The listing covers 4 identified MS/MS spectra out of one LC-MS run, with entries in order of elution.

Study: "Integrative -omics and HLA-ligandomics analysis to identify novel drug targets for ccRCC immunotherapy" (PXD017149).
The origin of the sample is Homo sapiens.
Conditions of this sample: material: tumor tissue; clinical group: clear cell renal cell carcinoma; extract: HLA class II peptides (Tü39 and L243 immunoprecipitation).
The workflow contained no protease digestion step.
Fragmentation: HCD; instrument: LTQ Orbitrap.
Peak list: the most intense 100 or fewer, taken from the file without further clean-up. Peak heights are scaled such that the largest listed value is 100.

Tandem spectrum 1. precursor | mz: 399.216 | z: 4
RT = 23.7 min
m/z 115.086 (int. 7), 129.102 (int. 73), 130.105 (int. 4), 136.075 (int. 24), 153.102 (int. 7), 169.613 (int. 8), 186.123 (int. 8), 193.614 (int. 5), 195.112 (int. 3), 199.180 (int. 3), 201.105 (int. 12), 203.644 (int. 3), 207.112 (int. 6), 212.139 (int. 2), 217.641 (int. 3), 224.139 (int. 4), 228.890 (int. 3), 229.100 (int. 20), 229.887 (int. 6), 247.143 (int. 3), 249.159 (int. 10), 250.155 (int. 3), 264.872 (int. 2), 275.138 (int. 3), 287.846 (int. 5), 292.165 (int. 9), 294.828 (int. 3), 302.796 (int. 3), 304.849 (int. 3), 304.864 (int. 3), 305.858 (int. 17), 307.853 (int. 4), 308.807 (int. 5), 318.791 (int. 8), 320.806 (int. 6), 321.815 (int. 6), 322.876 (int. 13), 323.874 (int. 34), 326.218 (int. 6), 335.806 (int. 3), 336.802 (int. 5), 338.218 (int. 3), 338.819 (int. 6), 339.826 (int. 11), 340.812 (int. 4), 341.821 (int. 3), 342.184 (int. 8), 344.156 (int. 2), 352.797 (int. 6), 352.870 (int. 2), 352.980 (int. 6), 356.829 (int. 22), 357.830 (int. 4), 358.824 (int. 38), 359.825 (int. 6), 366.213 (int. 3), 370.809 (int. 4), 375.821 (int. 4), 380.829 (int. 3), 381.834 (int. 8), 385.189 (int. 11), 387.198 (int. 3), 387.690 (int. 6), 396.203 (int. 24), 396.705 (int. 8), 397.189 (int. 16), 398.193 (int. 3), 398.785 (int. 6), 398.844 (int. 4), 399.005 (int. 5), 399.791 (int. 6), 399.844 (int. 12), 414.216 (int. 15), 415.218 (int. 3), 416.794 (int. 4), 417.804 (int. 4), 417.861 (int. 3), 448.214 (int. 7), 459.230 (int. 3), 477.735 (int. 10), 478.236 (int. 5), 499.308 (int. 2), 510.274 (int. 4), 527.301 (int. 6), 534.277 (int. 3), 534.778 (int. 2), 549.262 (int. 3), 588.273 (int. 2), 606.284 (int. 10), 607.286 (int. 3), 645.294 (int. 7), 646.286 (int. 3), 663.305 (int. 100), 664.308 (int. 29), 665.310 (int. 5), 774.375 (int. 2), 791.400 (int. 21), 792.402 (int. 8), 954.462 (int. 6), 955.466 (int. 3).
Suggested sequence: GKPMIIYKGGTSREG
ID confidence: very strong
Explained intensity: 41% | Protein's organism: Homo sapiens
Peak annotations: 136.075 imm(Y) | 186.123 b2 | 275.138 y5++ | 342.184 internal-PMI | 344.156 y3-NH3 | 387.198 y8-H2O++ | 387.690 y8-NH3++ | 396.203 y8++ | 396.705 y8++ M+1 | 397.189 b4-NH3 | 398.193 b4-NH3 M+1 | 414.216 b4 | 415.218 b4 M+1 | 448.214 y4 | 477.735 y9++ | 478.236 y9++ M+1 | 499.308 a5 | 510.274 b5-NH3 | 527.301 b5 | 534.277 y10++ | 534.778 y10++ M+1 | 549.262 y5 | 588.273 y6-H2O | 606.284 y6 | 607.286 y6 M+1 | 645.294 y7-H2O | 663.305 y7 | 664.308 y7 M+1 | 665.310 y7 M+2 | 774.375 y8-NH3 | 791.400 y8 | 792.402 y8 M+1 | 954.462 y9 | 955.466 y9 M+1

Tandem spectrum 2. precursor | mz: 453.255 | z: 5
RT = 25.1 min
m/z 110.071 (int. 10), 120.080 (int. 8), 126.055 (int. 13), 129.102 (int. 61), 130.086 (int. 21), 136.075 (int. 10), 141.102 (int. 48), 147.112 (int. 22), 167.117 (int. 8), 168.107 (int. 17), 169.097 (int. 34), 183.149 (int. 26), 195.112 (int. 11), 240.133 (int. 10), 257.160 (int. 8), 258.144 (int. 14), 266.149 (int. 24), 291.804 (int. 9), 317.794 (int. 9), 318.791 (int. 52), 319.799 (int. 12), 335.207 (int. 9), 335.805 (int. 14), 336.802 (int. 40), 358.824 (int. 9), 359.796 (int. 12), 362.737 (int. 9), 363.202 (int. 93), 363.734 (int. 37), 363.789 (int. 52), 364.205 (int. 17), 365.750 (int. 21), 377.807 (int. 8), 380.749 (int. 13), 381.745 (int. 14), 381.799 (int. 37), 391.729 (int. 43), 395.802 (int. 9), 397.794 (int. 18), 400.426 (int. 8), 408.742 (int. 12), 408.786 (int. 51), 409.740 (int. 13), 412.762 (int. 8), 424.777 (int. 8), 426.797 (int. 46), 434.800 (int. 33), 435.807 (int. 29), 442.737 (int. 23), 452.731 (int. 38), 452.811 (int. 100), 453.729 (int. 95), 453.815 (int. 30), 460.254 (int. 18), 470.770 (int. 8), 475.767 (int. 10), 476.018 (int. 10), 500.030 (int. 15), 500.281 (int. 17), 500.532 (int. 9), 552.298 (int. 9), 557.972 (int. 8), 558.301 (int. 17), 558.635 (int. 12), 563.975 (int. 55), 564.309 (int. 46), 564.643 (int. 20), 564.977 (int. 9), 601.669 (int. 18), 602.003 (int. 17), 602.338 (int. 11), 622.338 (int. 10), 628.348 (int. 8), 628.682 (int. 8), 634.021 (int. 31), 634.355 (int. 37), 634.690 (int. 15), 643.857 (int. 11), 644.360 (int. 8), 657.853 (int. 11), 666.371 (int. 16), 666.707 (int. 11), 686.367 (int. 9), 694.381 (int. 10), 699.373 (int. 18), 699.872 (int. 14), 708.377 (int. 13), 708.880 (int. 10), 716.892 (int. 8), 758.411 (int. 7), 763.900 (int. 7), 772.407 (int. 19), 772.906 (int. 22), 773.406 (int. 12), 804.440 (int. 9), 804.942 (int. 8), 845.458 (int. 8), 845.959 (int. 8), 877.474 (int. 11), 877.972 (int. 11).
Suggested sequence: PAPPPISGGGYRARPAKAAATQK
ID confidence: strong
Explained intensity: 34% | Protein's organism: Homo sapiens
Peak annotations: 129.102 y1-H2O | 130.086 y1-NH3 | 136.075 imm(Y) | 141.102 a2 | 147.112 y1 | 169.097 b2 | 257.160 y2-H2O | 258.144 y2-NH3 | 266.149 b3 | 335.207 a4 | 363.202 b4 | 364.205 b4 M+1 | 460.254 b5 | 500.281 y5-H2O | 563.975 y17+++ | 564.309 y17+++ M+1 | 564.643 y17+++ M+2 | 564.977 y17+++ M+3 | 601.669 y18+++ | 602.003 y18+++ M+1 | 602.338 y18+++ M+2 | 634.021 y19+++ | 634.355 y19+++ M+1 | 634.690 y19+++ M+2 | 666.371 y20+++ | 666.707 y20+++ M+1 | 845.458 y17++ | 845.959 y17++ M+1

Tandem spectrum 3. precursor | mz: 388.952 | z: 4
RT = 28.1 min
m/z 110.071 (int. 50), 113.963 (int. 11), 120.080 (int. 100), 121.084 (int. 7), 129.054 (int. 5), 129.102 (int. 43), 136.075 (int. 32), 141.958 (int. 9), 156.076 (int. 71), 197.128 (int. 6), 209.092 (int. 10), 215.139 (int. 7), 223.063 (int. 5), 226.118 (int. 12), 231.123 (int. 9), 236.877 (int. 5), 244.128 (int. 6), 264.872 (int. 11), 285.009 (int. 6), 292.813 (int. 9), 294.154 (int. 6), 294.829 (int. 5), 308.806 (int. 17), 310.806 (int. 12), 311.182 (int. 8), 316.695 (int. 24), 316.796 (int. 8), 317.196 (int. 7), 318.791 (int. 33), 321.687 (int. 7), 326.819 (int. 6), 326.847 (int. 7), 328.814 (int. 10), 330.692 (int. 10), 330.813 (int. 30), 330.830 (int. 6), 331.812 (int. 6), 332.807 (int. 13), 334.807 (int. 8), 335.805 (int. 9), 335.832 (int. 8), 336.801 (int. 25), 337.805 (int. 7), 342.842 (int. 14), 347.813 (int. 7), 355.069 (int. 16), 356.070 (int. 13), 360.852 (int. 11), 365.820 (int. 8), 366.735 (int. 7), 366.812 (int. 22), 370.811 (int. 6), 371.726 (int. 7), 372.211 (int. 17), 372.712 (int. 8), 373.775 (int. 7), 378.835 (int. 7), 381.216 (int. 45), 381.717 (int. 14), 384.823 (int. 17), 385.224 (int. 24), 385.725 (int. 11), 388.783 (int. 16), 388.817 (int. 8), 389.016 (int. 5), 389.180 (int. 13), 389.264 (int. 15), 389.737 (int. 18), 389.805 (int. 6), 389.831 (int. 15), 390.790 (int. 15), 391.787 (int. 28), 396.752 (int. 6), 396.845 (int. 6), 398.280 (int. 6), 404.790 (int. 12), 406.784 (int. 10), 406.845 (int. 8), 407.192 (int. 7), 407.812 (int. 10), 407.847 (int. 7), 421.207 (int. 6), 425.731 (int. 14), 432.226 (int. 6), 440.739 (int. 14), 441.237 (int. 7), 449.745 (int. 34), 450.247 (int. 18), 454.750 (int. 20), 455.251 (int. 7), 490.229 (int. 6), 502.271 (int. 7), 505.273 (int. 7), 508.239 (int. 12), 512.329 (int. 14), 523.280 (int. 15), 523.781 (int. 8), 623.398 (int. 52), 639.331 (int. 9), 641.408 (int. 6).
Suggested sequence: DKYTFELSRRTH
ID confidence: very strong
Explained intensity: 31% | Protein's organism: Homo sapiens
Peak annotations: 110.071 imm(H) | 120.080 imm(F) | 121.084 imm(F) M+1 | 136.075 imm(Y) | 156.076 y1 | 226.118 b2-H2O | 244.128 b2 | 385.224 y6++ | 385.725 y6++ M+1 | 407.192 b3 | 440.739 y7-H2O++ | 441.237 y7-H2O++ M+1 | 449.745 y7++ | 450.247 y7++ M+1 | 490.229 b4-H2O | 508.239 b4 | 523.280 y8++ | 523.781 y8++ M+1 | 639.331 y5-NH3

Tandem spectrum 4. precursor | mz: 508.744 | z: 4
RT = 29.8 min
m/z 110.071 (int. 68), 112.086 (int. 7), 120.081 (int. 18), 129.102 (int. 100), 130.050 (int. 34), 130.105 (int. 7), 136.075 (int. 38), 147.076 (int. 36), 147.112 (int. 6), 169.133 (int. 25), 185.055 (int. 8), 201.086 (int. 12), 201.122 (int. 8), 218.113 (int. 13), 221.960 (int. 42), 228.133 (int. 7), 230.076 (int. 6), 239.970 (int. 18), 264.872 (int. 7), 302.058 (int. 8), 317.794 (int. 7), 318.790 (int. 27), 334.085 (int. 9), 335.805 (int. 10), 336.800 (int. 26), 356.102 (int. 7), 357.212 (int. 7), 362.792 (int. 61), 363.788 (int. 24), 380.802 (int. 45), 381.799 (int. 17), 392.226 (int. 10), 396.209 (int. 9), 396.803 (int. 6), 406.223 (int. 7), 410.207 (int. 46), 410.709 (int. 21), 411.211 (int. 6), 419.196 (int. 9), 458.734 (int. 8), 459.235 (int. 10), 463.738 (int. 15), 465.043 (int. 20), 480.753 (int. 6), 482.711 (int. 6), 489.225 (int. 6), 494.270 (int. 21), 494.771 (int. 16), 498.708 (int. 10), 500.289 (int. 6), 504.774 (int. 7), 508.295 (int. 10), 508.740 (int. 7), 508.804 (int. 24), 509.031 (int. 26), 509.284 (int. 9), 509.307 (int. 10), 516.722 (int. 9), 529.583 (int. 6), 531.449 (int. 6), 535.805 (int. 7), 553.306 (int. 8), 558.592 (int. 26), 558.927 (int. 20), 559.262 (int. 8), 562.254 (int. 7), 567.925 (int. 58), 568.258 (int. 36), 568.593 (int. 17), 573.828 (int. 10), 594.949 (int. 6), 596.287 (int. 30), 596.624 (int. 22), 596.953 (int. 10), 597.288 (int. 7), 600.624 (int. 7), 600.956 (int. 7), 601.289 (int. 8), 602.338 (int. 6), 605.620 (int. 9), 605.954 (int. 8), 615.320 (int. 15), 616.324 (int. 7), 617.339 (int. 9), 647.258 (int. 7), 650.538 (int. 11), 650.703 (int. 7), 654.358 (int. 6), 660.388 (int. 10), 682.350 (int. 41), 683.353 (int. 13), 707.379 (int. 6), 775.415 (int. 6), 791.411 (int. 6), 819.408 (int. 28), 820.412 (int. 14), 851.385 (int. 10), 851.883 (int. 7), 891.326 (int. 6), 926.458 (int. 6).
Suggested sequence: DNTRKPVDEYKDCHLAQ
ID confidence: very strong
Explained intensity: 27% | Protein's organism: Homo sapiens
Peak annotations: 110.071 imm(H) | 112.086 imm(R-NH3) | 130.050 y1-NH3 | 136.075 imm(Y) | 147.076 y1 | 201.086 y2-NH3 | 218.113 y2 | 230.076 b2 | 356.102 internal-DCH | 406.223 b7++ | 463.738 b8++ | 489.225 y8++ | 500.289 internal-NTRK | 508.740 precursor++++ | 567.925 b14+++ | 568.258 b14+++ M+1 | 568.593 b14+++ M+2 | 605.620 b15+++ | 605.954 b15+++ M+1 | 615.320 b5 | 616.324 b5 M+1 | 851.385 b14++ | 851.883 b14++ M+1 | 926.458 b8